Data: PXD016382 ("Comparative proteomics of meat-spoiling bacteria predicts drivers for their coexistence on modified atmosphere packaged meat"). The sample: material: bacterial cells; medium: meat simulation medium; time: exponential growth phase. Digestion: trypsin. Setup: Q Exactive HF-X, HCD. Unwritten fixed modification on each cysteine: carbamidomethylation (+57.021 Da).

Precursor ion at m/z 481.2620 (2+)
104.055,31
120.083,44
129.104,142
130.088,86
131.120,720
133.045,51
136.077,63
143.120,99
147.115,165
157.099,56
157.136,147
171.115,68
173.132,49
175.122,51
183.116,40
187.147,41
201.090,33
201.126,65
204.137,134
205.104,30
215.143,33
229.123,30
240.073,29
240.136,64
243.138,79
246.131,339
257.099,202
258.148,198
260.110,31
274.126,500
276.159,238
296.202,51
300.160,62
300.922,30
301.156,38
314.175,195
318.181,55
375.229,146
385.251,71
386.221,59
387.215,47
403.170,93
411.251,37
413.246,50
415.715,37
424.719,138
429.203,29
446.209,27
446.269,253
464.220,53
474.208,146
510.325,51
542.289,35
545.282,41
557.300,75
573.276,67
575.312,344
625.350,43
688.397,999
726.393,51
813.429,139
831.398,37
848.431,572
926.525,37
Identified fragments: 147.115 is y1, 276.159 is y2, 375.229 is y3, 446.269 is y4, 575.312 is y5, 688.397 is y6, 848.431 is y7, 424.719 is y7^2, 274.126 is b2, 387.215 is b3, 129.104 is y1-H2O, 130.088 is y1-NH3, 258.148 is y2-H2O, 557.300 is y5-H2O, 831.398 is y7-NH3, 415.715 is y7-H2O^2, 246.131 is a2, 143.120 is int(AV-CO), 171.115 is int(AV), 201.090 is int(EA), 201.126 is int(VE-CO), 215.143 is int(LE-CO), 229.123 is int(VE), 243.138 is int(LE), 300.160 is int(EAV), 314.175 is int(LEA), 403.170 is int(CLE), 413.246 is int(LEAV), 429.203 is int(EAVE), 474.208 is int(CLEA), 133.045 is immonium C(cam)
Likeliest peptide: LCLEAVEK (99%)
Elemental formula: C41H72N10O14S | Precursor mass error: +15.0 ppm | Intensity explained: 67% | Bonds covered: 7 of 7 | Protein match: Ribosomal protein L11 methyltransferase (prmA, A0A1D2L8J4) | Location: 164-171 | Species: Brochothrix thermosphacta | Observed mass: 960.509 Da
Probably co-isolated: VGTMGALSTDVHVR (3+, m/z 481.59): 157.099 is b2, 175.122 is y1, 411.251 is y3, 510.325 is y4, 625.350 is y5, 813.429 is y7, 926.525 is y8